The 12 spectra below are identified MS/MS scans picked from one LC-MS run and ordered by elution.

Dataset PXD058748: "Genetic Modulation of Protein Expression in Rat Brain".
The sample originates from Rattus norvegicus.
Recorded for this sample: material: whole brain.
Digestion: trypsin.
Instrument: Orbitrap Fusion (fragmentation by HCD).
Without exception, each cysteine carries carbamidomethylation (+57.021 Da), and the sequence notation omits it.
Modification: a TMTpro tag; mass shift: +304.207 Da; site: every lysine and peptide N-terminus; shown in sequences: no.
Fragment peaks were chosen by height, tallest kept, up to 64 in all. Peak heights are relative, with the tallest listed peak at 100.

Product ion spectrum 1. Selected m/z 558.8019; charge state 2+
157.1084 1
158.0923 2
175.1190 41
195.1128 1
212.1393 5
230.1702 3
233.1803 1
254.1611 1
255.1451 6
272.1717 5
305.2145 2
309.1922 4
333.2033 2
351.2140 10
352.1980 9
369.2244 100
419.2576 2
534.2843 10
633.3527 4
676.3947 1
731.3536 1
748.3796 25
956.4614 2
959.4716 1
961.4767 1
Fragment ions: {"y1-H2O": 157.1084, "y1-NH3": 158.0923, "y1": 175.1190, "PP internal": 195.1128, "y2-H2O": 254.1611, "y2-NH3": 255.1451, "y2": 272.1717, "whole tag": 305.2145, "y3-H2O": 351.2140, "y3-NH3": 352.1980, "y3": 369.2244, "b1": 419.2576, "b2": 534.2843, "b3": 633.3527, "b4-NH3": 731.3536, "b4": 748.3796}
Interpretation: NDVDPPR
Confidence: 99%
Intensity explained: 92%; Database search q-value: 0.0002; Order not shown by the fragments: none

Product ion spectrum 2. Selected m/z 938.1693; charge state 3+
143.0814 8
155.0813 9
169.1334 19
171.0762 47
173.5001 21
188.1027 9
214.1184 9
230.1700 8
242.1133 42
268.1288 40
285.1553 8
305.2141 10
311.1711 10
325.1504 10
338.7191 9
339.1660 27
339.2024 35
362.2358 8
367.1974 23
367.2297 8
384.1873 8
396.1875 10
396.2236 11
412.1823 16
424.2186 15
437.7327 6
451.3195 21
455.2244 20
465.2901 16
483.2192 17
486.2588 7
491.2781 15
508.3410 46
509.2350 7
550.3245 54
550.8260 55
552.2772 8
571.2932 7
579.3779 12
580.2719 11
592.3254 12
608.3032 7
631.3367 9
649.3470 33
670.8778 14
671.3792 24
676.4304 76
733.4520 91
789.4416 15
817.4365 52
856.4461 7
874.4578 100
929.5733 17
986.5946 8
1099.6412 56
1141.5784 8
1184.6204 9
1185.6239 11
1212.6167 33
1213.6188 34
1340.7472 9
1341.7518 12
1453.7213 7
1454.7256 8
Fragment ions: {"whole tag": 305.2141, "b1": 362.2358, "b2": 491.2781, "b3": 592.3254, "b4-H2O": 631.3367, "b4": 649.3470, "a6": 789.4416, "b6": 817.4365, "b7-H2O": 856.4461, "b7": 874.4578}
Interpretation: GETGPAGPQGAPGPAGEEGKRGAR
Confidence: 90%
Intensity explained: 19%; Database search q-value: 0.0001; Source protein: Collagen alpha-1(II) chain (Col2a1, P05539); Protein positions: 403-426; Order not shown by the fragments: P5-A6, P8-R24

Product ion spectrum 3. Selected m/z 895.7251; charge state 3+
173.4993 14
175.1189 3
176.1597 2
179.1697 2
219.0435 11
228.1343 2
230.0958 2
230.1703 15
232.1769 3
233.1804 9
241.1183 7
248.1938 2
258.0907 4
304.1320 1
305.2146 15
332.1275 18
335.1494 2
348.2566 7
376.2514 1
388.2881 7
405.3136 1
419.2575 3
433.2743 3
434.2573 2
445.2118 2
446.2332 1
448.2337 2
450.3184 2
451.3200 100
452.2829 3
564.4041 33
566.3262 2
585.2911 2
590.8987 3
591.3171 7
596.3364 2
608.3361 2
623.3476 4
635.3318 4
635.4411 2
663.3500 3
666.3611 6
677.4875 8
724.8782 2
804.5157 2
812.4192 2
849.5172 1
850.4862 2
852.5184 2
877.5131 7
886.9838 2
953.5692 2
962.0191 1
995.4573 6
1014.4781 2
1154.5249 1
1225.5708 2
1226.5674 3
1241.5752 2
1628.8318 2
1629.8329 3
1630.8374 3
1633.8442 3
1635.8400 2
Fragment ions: {"y1": 175.1189, "whole tag": 305.2146, "y2": 335.1494, "y3": 448.2337, "b1": 452.2829, "b2": 566.3262, "y4": 585.2911, "b3": 623.3476, "y6": 812.4192, "b6": 995.4573, "y8": 1014.4781, "y11-CH4SO": 1241.5752}
Interpretation: FNGPCDPCQGSM(ox)SDLNHICR
Confidence: 90%
Intensity explained: 12%; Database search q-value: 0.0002; Source protein: Agrin (Agrn, P25304); Protein positions: 208-227; Order not shown by the fragments: P4-D6, P7-M12, S13-D14, L15-N16

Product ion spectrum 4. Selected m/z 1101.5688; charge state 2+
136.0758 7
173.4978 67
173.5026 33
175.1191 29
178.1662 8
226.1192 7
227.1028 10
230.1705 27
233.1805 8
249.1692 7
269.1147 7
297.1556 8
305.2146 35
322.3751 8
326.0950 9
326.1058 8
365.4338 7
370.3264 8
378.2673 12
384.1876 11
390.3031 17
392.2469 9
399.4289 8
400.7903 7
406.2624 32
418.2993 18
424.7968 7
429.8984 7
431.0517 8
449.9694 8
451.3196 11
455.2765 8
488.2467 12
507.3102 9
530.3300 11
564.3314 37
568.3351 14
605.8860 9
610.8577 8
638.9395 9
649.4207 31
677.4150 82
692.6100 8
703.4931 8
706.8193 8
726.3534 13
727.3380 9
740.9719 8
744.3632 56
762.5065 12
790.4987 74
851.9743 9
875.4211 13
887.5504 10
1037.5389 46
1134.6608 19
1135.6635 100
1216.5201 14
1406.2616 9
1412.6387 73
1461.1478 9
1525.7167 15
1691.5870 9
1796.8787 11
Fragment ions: {"y1": 175.1191, "PE internal": 227.1028, "whole tag": 305.2146, "a1": 378.2673, "y3-NH3": 384.1876, "b1": 406.2624, "y4": 488.2467, "b2": 507.3102, "b3": 564.3314, "a4": 649.4207, "b4": 677.4150, "y12^2+": 706.8193, "y6-H2O": 726.3534, "y6-NH3": 727.3380, "y6": 744.3632, "a5": 762.5065, "b5": 790.4987, "b6": 887.5504, "y10": 1216.5201, "y12": 1412.6387, "y13": 1525.7167, "y16": 1796.8787}
Interpretation: TTGLLPVNNEDQQSPER
Confidence: 99%
Intensity explained: 49%; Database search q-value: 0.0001; Source protein: Uncharacterized protein RGD1310509_predicted (Ccp110, A6I8I5); Protein positions: 142-158; Order not shown by the fragments: N8-D11, S14-E16

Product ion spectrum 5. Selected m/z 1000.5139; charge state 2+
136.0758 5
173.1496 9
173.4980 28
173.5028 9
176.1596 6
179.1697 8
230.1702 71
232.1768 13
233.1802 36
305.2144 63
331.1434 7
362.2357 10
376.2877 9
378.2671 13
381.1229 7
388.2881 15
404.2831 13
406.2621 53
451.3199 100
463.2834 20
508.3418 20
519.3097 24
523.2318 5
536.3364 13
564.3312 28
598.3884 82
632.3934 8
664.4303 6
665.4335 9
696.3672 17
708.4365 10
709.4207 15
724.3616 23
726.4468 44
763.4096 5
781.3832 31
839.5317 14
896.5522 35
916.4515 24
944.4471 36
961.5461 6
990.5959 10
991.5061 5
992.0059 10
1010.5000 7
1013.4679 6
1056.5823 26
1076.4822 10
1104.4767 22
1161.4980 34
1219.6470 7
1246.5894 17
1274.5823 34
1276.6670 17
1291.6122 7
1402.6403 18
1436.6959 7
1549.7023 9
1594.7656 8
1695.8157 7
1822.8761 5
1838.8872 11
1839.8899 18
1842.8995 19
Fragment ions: {"Y immonium": 136.0758, "whole tag": 305.2144, "CGL internal": 331.1434, "a1": 378.2671, "CGY internal": 381.1229, "b1": 406.2621, "y1": 451.3199, "b2": 463.2834, "a3": 536.3364, "b3": 564.3312, "y2": 598.3884, "a4": 696.3672, "y3-H2O": 708.4365, "y3-NH3": 709.4207, "b4": 724.3616, "y3": 726.4468, "b5": 781.3832, "y4": 839.5317, "y5": 896.5522, "a6": 916.4515, "b6": 944.4471, "p-H2O^2+": 991.5061, "p-NH3^2+": 992.0059, "y6": 1056.5823, "a7": 1076.4822, "b7": 1104.4767, "b8": 1161.4980, "y7": 1219.6470, "a9": 1246.5894, "b9": 1274.5823, "y8": 1276.6670, "b10": 1402.6403, "y9": 1436.6959, "b11": 1549.7023, "y11": 1594.7656}
Interpretation: TGTCGYCGLQFK
Confidence: 99%
Intensity explained: 68%; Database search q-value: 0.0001; Order not shown by the fragments: none

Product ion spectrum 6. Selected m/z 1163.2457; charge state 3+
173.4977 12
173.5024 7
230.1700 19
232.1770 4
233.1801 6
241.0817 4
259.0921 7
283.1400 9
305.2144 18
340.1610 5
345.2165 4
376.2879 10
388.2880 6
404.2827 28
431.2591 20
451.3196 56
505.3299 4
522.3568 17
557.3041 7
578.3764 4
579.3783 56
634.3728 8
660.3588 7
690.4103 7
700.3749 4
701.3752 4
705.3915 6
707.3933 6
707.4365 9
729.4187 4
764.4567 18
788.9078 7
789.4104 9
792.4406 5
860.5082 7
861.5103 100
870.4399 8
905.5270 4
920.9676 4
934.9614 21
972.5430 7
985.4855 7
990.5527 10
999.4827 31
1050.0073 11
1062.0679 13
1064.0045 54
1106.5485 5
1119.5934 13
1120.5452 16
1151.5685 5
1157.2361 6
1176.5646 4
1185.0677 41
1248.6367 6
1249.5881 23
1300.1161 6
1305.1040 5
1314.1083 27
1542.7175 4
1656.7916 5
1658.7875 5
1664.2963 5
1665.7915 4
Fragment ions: {"EE-H2O internal": 241.0817, "EE internal": 259.0921, "PGQ internal": 283.1400, "whole tag": 305.2144, "PGQG internal": 340.1610, "a1": 376.2879, "b1": 404.2827, "y6^2+": 431.2591, "y1": 451.3196, "b2": 505.3299, "y2": 522.3568, "y3": 579.3783, "b3": 634.3728, "b9^2+": 660.3588, "y4-NH3": 690.4103, "y4": 707.4365, "y5": 764.4567, "b11^2+": 788.9078, "b11^2+ 13C": 789.4104, "b5": 792.4406, "y6": 861.5103, "b12^2+": 870.4399, "b6": 905.5270, "b13^2+": 934.9614, "y7-H2O": 972.5430, "y7": 990.5527, "b14^2+": 999.4827, "b15^2+": 1064.0045, "y8": 1119.5934, "b16^2+": 1120.5452, "p-H2O^3+": 1157.2361, "b17-NH3^2+": 1176.5646, "b17^2+": 1185.0677, "y9": 1248.6367, "b18^2+": 1249.5881, "b19-H2O^2+": 1305.1040, "b19^2+": 1314.1083, "y24^2+": 1542.7175}
Interpretation: VTEGTIREEQEYEEELEEEPGQGAK
Confidence: 99%
Intensity explained: 80%; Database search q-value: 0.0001; Source protein: Erythrocyte membrane protein band 4.1-like 2 (Epb41l2, A0A0G2K162); Protein positions: 805-829; Order not shown by the fragments: G4-T5, R7-E9, Q10-E11

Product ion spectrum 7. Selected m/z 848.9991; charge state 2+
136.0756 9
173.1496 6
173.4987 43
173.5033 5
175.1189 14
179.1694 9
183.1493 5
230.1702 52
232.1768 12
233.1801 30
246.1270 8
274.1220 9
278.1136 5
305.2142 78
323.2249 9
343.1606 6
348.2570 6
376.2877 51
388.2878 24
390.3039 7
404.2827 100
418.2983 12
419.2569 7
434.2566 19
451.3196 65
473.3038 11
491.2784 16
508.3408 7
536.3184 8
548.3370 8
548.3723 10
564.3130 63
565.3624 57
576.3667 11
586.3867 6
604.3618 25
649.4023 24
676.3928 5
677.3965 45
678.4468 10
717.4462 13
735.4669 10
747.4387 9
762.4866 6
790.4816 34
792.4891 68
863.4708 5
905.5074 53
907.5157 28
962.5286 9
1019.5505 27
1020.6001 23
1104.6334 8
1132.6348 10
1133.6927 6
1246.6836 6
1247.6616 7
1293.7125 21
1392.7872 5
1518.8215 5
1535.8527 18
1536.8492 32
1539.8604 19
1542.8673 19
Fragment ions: {"CI-CO internal": 246.1270, "CI internal": 274.1220, "whole tag": 305.2142, "LDGG internal": 343.1606, "a1": 376.2877, "b1": 404.2827, "y1": 451.3196, "a2": 536.3184, "y2-NH3": 548.3370, "b2": 564.3130, "y2": 565.3624, "a3": 649.4023, "b3": 677.3965, "y3": 678.4468, "y4": 735.4669, "a4": 762.4866, "b4": 790.4816, "y5": 792.4891, "b5": 905.5074, "y6": 907.5157, "b6": 962.5286, "b7": 1019.5505, "y7": 1020.6001, "a8": 1104.6334, "b8": 1132.6348, "y8": 1133.6927, "b9": 1246.6836, "y9": 1293.7125}
Interpretation: VCILDGGINK
Confidence: 99%
Intensity explained: 63%; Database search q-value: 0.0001; Order not shown by the fragments: none

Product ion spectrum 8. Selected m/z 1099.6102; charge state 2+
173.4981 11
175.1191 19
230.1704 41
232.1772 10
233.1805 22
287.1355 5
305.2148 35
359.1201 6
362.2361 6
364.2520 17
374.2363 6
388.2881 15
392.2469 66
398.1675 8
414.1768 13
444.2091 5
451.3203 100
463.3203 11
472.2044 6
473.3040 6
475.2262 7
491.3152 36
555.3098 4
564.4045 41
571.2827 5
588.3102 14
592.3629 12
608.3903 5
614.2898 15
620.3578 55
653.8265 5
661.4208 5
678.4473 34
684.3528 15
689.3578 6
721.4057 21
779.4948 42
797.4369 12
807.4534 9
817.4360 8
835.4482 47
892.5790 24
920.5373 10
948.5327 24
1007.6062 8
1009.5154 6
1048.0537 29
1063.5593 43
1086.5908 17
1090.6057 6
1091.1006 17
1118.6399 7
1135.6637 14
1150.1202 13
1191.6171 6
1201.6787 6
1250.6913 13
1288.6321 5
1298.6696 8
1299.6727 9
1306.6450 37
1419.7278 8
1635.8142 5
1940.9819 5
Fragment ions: {"whole tag": 305.2148, "DQD internal": 359.1201, "a1": 364.2520, "b1": 392.2469, "VETN internal": 444.2091, "y1": 451.3203, "a2": 463.3203, "IDQD internal": 472.2044, "b2-H2O": 473.3040, "b2": 491.3152, "y2": 564.4045, "a3": 592.3629, "b3": 620.3578, "y3-NH3": 661.4208, "y3": 678.4473, "b4": 721.4057, "y4": 779.4948, "a5": 807.4534, "b5-H2O": 817.4360, "b5": 835.4482, "y5": 892.5790, "a6": 920.5373, "b6": 948.5327, "y6": 1007.6062, "b7": 1063.5593, "p-H2O^2+": 1090.6057, "p-NH3^2+": 1091.1006, "y7-NH3": 1118.6399, "y7": 1135.6637, "b8": 1191.6171, "y8": 1250.6913, "b9-H2O": 1288.6321, "b9": 1306.6450, "b10": 1419.7278}
Interpretation: SVETNIDQDITNLK
Confidence: 99%
Intensity explained: 70%; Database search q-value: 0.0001; Order not shown by the fragments: none

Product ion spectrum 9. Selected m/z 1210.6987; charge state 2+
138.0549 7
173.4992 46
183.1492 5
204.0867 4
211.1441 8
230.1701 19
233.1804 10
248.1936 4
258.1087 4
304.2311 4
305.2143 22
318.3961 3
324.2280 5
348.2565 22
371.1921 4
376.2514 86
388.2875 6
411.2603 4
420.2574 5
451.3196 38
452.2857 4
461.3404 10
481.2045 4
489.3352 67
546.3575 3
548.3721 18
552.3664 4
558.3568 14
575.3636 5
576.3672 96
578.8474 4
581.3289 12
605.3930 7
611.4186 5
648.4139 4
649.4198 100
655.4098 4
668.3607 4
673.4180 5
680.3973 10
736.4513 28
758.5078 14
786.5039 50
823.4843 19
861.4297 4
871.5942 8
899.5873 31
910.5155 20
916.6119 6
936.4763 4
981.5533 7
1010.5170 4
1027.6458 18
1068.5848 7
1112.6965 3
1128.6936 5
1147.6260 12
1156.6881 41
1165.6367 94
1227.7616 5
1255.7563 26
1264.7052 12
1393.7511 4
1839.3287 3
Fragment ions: {"PL-CO internal": 183.1492, "PL internal": 211.1441, "QE internal": 258.1087, "whole tag": 305.2143, "PLL internal": 324.2280, "a1": 348.2565, "LQE internal": 371.1921, "b1": 376.2514, "LSPL internal": 411.2603, "y1": 451.3196, "PLLQ internal": 452.2857, "a2": 461.3404, "b2": 489.3352, "a3": 548.3721, "y2": 552.3664, "b3-H2O": 558.3568, "b3": 576.3672, "PLLQE internal": 581.3289, "y3": 649.4198, "b4-H2O": 655.4098, "b4": 673.4180, "PLLQEV internal": 680.3973, "y4": 736.4513, "a5": 758.5078, "b5": 786.5039, "y5": 823.4843, "a6": 871.5942, "b6": 899.5873, "y6": 910.5155, "y7": 981.5533, "b7": 1027.6458, "y8": 1068.5848, "a8": 1128.6936, "y9-H2O": 1147.6260, "b8": 1156.6881, "y9": 1165.6367, "a9": 1227.7616, "b9": 1255.7563, "y10": 1264.7052, "y11": 1393.7511}
Interpretation: ALSPLLQEVPSASSSPTK
Confidence: 99%
Intensity explained: 85%; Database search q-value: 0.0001; Source protein: Protocadherin 17 (Predicted) (Pcdh17, A6HU20); Protein positions: 1024-1041; Order not shown by the fragments: none

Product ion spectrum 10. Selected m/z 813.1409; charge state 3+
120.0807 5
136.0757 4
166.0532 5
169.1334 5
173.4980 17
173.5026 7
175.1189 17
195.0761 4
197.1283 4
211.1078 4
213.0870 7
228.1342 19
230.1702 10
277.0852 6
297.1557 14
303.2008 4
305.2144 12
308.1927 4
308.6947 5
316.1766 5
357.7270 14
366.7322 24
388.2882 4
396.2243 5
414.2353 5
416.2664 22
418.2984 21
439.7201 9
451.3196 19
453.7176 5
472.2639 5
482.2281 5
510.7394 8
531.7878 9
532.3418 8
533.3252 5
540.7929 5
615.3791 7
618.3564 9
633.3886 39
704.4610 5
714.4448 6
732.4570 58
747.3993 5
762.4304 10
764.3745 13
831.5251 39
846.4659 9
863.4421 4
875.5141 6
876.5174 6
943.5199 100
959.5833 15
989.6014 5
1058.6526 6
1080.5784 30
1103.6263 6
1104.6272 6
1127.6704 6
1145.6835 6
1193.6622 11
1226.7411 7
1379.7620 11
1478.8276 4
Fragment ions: {"PV-CO internal": 169.1334, "y1": 175.1189, "PV internal": 197.1283, "VQ internal": 228.1342, "whole tag": 305.2144, "NTVV internal": 414.2353, "b1": 418.2984, "y8^2+": 472.2639, "y9-H2O^2+": 531.7878, "b2": 532.3418, "y9^2+": 540.7929, "b3-H2O": 615.3791, "y5": 618.3564, "b3": 633.3886, "a4": 704.4610, "b4-H2O": 714.4448, "b4": 732.4570, "y6": 747.3993, "b5": 831.5251, "y7": 846.4659, "y8": 943.5199, "b6": 959.5833, "b7": 1058.6526, "y9": 1080.5784, "b8-H2O": 1127.6704, "b8": 1145.6835, "y10": 1193.6622, "b9-H2O": 1226.7411, "y12": 1379.7620, "y13": 1478.8276}
Interpretation: LNTVVQVSVIHPVEQTLTR
Confidence: 99%
Intensity explained: 63%; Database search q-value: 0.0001; Source protein: Type II inositol 3,4-bisphosphate 4-phosphatase (Inpp4b, Q9QWG5); Protein positions: 59-77; Order not shown by the fragments: Q15-T18

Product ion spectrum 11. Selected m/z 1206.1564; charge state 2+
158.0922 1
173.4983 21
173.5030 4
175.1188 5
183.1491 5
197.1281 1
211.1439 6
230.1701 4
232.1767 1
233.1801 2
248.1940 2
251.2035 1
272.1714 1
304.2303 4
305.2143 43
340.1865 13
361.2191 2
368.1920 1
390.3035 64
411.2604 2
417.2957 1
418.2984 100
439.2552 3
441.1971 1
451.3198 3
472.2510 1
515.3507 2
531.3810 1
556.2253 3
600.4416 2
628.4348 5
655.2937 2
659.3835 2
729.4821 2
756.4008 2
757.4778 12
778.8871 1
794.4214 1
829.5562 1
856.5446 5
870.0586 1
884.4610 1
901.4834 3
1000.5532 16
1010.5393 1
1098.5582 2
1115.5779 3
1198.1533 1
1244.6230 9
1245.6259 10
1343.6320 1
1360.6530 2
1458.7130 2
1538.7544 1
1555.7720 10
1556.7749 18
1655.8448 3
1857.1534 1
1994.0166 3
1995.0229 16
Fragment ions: {"y1-NH3": 158.0922, "y1": 175.1188, "PL-CO internal": 183.1491, "VP internal": 197.1281, "PL internal": 211.1439, "whole tag": 305.2143, "PLE internal": 340.1865, "y3": 361.2191, "a1": 390.3035, "b1": 418.2984, "PLEV internal": 439.2552, "PVDE internal": 441.1971, "y4-NH3": 472.2510, "b2": 515.3507, "PVDED internal": 556.2253, "a3": 600.4416, "b3": 628.4348, "PVDEDV internal": 655.2937, "y6": 659.3835, "a4": 729.4821, "y7-NH3": 756.4008, "b4": 757.4778, "b5": 856.5446, "y9-NH3": 884.4610, "y9": 901.4834, "y10": 1000.5532, "y11-NH3": 1098.5582, "y11": 1115.5779, "y12": 1244.6230, "y12 13C": 1245.6259, "y14": 1458.7130, "y15-NH3": 1538.7544, "y15": 1555.7720, "y15 13C": 1556.7749, "y19": 1994.0166}
Interpretation: IPLEVPVDEDVGANGLQSVR
Confidence: 99%
Intensity explained: 82%; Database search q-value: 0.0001; Source protein: Protocadherin-8 (Pcdh8, D3ZE55); Protein positions: 154-173; Order not shown by the fragments: V7-D8, G12-N14, G15-Q17, S18-V19

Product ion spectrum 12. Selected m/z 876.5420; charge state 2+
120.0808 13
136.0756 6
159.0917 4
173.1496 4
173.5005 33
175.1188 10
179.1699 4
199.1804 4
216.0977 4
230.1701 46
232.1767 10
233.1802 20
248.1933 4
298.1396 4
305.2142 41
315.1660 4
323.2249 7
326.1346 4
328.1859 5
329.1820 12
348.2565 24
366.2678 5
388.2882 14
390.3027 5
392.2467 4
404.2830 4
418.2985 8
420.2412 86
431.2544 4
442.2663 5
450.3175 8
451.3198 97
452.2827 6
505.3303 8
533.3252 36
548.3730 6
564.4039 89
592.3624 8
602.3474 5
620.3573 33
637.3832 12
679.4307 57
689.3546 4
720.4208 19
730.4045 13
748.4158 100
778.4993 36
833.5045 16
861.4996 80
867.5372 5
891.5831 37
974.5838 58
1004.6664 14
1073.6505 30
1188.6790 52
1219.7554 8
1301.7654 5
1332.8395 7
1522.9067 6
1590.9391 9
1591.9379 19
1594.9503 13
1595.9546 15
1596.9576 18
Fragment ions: {"SQ internal": 216.0977, "whole tag": 305.2142, "LVD internal": 328.1859, "LSQ internal": 329.1820, "a1": 392.2467, "b1": 420.2412, "LSQI internal": 442.2663, "y1": 451.3198, "a2": 505.3303, "b2": 533.3252, "y2": 564.4039, "a3": 592.3624, "b3-H2O": 602.3474, "b3": 620.3573, "y3": 679.4307, "a4": 720.4208, "b4-H2O": 730.4045, "b4": 748.4158, "y4": 778.4993, "a5": 833.5045, "b5": 861.4996, "p-H2O^2+": 867.5372, "y5": 891.5831, "b6": 974.5838, "y6": 1004.6664, "b7": 1073.6505, "b8": 1188.6790, "y8": 1219.7554, "b9": 1301.7654, "y9": 1332.8395}
Interpretation: DLSQILVDIK
Confidence: 99%
Intensity explained: 73%; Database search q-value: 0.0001; Source protein: Enhancer of polycomb homolog (Epc1, A0A8I6GEL3); Protein positions: 512-521; Order not shown by the fragments: none